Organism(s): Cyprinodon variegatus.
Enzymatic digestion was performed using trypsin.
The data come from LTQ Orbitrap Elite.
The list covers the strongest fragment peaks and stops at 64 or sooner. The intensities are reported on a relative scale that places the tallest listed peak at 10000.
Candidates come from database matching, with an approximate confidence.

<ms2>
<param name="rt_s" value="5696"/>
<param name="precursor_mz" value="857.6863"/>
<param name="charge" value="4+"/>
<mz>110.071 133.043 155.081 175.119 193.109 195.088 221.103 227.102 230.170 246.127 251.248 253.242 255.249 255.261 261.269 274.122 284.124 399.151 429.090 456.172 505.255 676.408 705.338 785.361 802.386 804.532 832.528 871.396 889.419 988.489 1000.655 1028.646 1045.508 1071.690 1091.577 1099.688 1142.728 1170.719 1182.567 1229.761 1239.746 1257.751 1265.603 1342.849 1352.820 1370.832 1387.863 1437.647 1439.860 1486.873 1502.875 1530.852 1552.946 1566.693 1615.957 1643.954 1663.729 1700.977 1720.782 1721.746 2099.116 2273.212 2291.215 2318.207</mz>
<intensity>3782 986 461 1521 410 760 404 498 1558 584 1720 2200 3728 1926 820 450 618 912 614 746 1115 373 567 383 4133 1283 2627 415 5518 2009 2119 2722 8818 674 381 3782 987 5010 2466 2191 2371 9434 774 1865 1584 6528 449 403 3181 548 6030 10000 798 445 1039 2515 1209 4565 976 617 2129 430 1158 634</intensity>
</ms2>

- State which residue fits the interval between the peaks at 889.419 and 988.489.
  A residue mass of 99.068, that of valine (V), matches the observed gap of 99.070.

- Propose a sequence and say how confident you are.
    [+229.1629]-TSGK[+229.1629]PVAASLC[+57.0215]IGPEGDM[+15.9949]HGVSPAEC[+57.0215]AVR, probability 0.99

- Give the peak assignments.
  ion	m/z
imm. H	110.071
imm. C(cam)	133.043
internal-GP	155.081
y_1	175.119
internal-HG	195.088
internal-PE	227.102
intact tag	230.170
internal-LC[+57.0215]-CO	246.127
internal-LC[+57.0215]	274.122
internal-GPE	284.124
internal-PEGD	399.151
y_4	505.255
y_6	705.338
y_7-NH3	785.361
y_7	802.386
a_4	804.532
b_4	832.528
y_8	889.419
y_9	988.489
a_6	1000.655
b_6	1028.646
y_10	1045.508
a_7	1071.690
b_7	1099.688
a_8	1142.728
b_8	1170.719
y_11	1182.567
a_9	1229.761
b_9-H2O	1239.746
b_9	1257.751
y_12-CH4SO	1265.603
a_10	1342.849
b_10-H2O	1352.820
b_10	1370.832
y_14-CH4SO	1437.647
y_15-CH4SO	1566.693
a_12	1615.957
b_12	1643.954
b_13	1700.977
b_17	2099.116

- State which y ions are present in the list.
  y1, y4, y6, y7, y8, y9, y10 and y11.

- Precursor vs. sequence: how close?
  The mass error is +1.8 ppm, as the calculated m/z is 857.6848.